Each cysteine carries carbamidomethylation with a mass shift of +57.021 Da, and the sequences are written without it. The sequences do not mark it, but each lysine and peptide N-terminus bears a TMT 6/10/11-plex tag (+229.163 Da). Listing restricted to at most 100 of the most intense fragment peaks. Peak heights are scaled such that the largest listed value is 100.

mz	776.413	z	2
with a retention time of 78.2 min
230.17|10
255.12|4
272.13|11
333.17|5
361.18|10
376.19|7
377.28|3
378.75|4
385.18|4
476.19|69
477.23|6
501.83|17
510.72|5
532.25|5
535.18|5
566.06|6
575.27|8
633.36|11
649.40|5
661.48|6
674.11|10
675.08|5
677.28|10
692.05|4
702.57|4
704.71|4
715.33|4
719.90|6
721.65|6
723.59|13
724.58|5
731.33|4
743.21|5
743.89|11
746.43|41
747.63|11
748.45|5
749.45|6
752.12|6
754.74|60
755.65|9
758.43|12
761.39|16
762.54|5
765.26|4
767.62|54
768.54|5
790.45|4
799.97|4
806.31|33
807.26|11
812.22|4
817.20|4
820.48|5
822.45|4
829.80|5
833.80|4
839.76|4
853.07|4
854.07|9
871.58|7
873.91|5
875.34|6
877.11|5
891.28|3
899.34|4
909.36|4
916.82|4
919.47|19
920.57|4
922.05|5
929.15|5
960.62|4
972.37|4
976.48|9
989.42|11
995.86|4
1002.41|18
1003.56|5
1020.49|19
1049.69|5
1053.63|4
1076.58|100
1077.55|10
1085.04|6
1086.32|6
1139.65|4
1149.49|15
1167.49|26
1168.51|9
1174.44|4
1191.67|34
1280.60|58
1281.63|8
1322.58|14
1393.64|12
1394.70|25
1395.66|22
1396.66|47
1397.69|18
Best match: MDSNELTFIPR
Est. probability: 99%
Theoretical neutral mass: 1550.7966 Da
Backbone bonds with an ion: 9 of 10
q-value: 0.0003
Neutral mass: 1550.811 Da
Residues the ladder does not order: P10-R11
Ion assignments: 1076.58 [y9], 476.19 [b2], 1280.60 [b9], 767.62 [parent-H2O^2], 746.43 [y6], 1191.67 [y10], 806.31 [b5], 1167.49 [b8], 919.47 [b6], 1020.49 [b7], 1002.41 [b7-H2O], 1149.49 [b8-H2O], 989.42 [y8], 272.13 [y2], 747.63 [y6 isotope], 807.26 [b5 isotope], 633.36 [y5], 1077.55 [y9 isotope], 677.28 [b4], 361.18 [b1], 1168.51 [b8 isotope], 1281.63 [b9 isotope], 477.23 [b2 isotope], 535.18 [a3], 532.25 [y4], 333.17 [a1], 255.12 [y2-NH3], 385.18 [y3], 920.57 [b6 isotope]

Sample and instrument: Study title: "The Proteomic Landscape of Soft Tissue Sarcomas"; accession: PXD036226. Sampled organism(s): Homo sapiens. The sample: material: formalin-fixed paraffin-embedded tumour tissue; clinical group: soft tissue sarcoma; mixed: 10 sarcoma patient samples plus pooled reference; fraction: high-pH fraction 04. The digesting enzyme was trypsin. These are CID spectra acquired on Orbitrap Fusion Lumos. Fragment m/z values are accurate only to about 0.5.